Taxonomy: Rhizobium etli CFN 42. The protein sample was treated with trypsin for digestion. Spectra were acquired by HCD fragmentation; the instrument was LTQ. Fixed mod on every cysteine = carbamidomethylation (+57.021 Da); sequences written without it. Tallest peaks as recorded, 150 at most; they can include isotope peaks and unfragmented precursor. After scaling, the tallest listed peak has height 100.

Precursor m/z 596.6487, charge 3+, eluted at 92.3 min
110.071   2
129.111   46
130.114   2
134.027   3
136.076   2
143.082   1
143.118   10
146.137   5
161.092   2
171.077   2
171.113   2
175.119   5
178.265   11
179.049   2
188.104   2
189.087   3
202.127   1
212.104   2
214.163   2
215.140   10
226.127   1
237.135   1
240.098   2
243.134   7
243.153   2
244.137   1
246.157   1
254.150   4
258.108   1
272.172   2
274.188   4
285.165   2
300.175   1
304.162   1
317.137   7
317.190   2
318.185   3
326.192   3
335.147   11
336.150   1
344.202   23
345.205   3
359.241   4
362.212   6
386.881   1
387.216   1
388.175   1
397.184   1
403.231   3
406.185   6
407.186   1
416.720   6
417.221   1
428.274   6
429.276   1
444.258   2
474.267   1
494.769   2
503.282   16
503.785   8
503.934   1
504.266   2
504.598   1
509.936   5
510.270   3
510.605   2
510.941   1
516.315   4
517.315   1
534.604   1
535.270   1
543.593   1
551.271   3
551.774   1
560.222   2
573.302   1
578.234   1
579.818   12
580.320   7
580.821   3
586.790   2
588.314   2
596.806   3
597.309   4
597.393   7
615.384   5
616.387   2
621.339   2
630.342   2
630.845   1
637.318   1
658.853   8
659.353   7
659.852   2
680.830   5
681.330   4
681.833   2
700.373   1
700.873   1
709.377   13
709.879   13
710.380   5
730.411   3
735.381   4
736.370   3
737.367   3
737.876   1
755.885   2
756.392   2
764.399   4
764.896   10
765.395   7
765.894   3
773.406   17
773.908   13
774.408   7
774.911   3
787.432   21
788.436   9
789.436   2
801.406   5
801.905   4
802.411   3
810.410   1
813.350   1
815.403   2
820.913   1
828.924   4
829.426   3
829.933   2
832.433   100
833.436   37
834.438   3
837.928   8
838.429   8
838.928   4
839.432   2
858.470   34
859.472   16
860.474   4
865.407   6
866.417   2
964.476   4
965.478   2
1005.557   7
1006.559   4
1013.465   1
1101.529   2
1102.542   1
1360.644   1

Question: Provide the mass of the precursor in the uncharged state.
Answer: From (m/z − 1.00728) × 3 we get 1786.924 Da.

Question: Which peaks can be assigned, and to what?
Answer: 175.12 [y(1) +R] | 272.17 [y(2) +P] | 428.27 [y(3) +R] | 579.82 [y(9) 2+] | 630.34 [y(10) 2+ +T] | 658.85 [y(11) 2+ +G] | 709.38 [y(12) 2+ +T] | 773.41 [y(13) 2+ +Q] | 837.93 [y(14) 2+ +E] | 243.13 [b(2) +IE] | 621.34 [y(10)-H2O 2+] | 700.37 [y(12)-H2O 2+] | 764.40 [y(13)-H2O 2+] | 764.90 [y(13)-NH3 2+] | 828.92 [y(14)-H2O 2+] | 215.14 [a(2)] | 136.08 [Y immonium] | 244.14 [b(2) 13C] | 429.28 [y(3) 13C] | 580.32 [y(9) 2+ 13C] | 580.82 [y(9) 2+ 13C2] | 630.85 [y(10) 2+ 13C] | 659.35 [y(11) 2+ 13C] | 659.85 [y(11) 2+ 13C2] | 700.87 [y(12)-H2O 2+ 13C] | 709.88 [y(12) 2+ 13C] | 710.38 [y(12) 2+ 13C2] | 765.40 [y(13)-NH3 2+ 13C] | 765.89 [y(13)-NH3 2+ 13C2] | 773.91 [y(13) 2+ 13C] | 774.41 [y(13) 2+ 13C2] | 774.91 [y(13) 2+ 13C3] | 829.43 [y(14)-H2O 2+ 13C] | 829.93 [y(14)-H2O 2+ 13C2] | 838.43 [y(14) 2+ 13C] | 838.93 [y(14) 2+ 13C2] | 839.43 [y(14) 2+ 13C3]

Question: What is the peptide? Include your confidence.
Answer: IEQTGTPLELYDRPR [99%]

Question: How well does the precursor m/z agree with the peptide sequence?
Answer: Expected m/z 596.6477; deviation +1.6 ppm.